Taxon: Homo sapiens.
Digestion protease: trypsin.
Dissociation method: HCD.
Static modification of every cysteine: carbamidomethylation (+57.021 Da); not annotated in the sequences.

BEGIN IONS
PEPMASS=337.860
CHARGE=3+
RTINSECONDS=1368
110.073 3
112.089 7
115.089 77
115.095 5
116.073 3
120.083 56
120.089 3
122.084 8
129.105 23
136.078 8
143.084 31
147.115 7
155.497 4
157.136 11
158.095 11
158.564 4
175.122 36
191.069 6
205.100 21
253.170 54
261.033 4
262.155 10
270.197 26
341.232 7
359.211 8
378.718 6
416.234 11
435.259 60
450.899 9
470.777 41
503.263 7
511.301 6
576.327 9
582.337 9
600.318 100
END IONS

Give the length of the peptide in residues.
Number of residues: 10.

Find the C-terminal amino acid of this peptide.
Arginine [R].

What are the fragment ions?
175.12 (y1 +R), 262.16 (y2 +S), 359.21 (y3 +P), 416.23 (y4 +G), 503.26 (y5 +S), 600.32 (y6 +P), 378.72 (y7++ +R), 435.26 (y8++ +L), 470.78 (y9++ +A), 143.08 (b2 +AA), 158.10 (y1-NH3), 115.09 (a2), 270.20 (internal LR), 341.23 (internal ALR), 112.09 (immonium R-NH3)

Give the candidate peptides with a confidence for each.
AALRPSGPSR
Conf.: good, 90%

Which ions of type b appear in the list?
b2.

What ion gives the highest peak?
The peak at m/z 600.318 is y6: the last 6 residues (PSGPSR), charge 1+.